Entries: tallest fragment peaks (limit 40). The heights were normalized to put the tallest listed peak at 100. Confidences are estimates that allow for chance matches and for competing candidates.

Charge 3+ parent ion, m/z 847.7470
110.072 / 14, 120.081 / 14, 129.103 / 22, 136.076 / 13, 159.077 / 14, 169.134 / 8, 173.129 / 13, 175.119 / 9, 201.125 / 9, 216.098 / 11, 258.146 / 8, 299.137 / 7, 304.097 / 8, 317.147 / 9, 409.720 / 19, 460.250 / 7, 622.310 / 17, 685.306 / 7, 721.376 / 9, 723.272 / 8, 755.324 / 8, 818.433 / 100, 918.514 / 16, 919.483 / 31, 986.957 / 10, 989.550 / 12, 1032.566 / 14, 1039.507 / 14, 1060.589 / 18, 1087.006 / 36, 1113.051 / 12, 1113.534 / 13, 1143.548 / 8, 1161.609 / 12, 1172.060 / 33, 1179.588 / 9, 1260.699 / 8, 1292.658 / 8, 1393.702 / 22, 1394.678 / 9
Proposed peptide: TGGTFGNNYHVTMELTPVFNWR (prob. 90%)
Molecular formula: C115H165N31O33S
Precursor error: +11.2 ppm
Intensity explained: 62%
Organism: Methanococcus maripaludis
Measured neutral mass: 2540.219 Da
Order not fixed by the main ion series: T1-G2, G6-V11, F19-W21
Fragment ions: 110.072 immonium H | 120.081 immonium F | 136.076 immonium Y | 159.077 b2 | 173.129 VT-CO internal | 175.119 y1 | 201.125 VT internal | 216.098 b3 | 299.137 b4-H2O | 317.147 b4 | 409.720 y6^2 | 460.250 y7^2 | 622.310 y4 | 721.376 y5 | 755.324 b14^2 | 818.433 y6 | 919.483 y7 | 1032.566 y8 | 1039.507 y17^2 | 1113.051 y18^2 | 1161.609 y9 | 1292.658 y10 | 1393.702 y11
Probably mixed in: DMGMTVAAGMAIQVTAK, 2+, precursor 847.92. Ions: 304.097 b3 | 918.514 y9 | 989.550 y10 | 1060.589 y11 | 1260.699 y13

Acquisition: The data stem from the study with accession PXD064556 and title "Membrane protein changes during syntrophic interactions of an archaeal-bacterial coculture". The study covers Nitratidesulfovibrio vulgaris str. Hildenborough and Methanococcus maripaludis S2. Recorded for this sample: treatment: monoculture; material: whole cells; medium: CCMA medium, anaerobic, 37 °C; time: stationary phase. The peptides result from digestion with trypsin. Instrument: Orbitrap Exploris 480 (fragmentation by HCD).